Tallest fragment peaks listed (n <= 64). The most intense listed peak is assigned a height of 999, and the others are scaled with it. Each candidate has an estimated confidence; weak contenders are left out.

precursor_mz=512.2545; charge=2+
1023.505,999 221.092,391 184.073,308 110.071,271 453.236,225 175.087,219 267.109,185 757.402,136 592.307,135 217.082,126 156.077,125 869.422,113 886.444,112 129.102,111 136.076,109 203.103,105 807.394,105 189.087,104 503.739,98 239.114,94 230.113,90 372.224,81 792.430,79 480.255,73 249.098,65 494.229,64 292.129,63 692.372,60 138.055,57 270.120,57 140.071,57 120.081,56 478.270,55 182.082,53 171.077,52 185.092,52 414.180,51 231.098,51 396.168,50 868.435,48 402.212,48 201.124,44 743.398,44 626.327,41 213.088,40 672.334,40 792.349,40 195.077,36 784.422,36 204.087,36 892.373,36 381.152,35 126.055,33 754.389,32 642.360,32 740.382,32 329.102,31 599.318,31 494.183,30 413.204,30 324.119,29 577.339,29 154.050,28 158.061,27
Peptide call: HEFVLQNH [firm]
Mods: none | Molecular formula: C46H66N14O13 | Theoretical neutral mass: 1022.4934 Da | Bond coverage: 6 of 7 | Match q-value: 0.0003 | Protein's organism: Homo sapiens | Residues the ladder does not order: V4-L5
Peak labels: immonium H (110.071), immonium F (120.081), y1 (156.077), a2 (239.114), b2-H2O (249.098), b2 (267.109), y2 (270.120), y3-NH3 (381.152), b3-H2O (396.168), b3 (414.180), parent-NH3²⁺ (503.739), b5 (626.327), y6-NH3 (740.382), b6 (754.389), y6 (757.402), b7 (868.435), y7-NH3 (869.422), y7 (886.444), parent (1023.505)

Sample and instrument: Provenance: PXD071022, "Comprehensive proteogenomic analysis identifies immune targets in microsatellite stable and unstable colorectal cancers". The sample analysed here came from Homo sapiens. Conditions of this sample: material: primary tumor tissue (large intestine); clinical group: colorectal adenocarcinoma; extract: HLA class I peptides (W6/32 immunoprecipitation). Digestion protocol: none (no protease). Instrument: Orbitrap Ascend.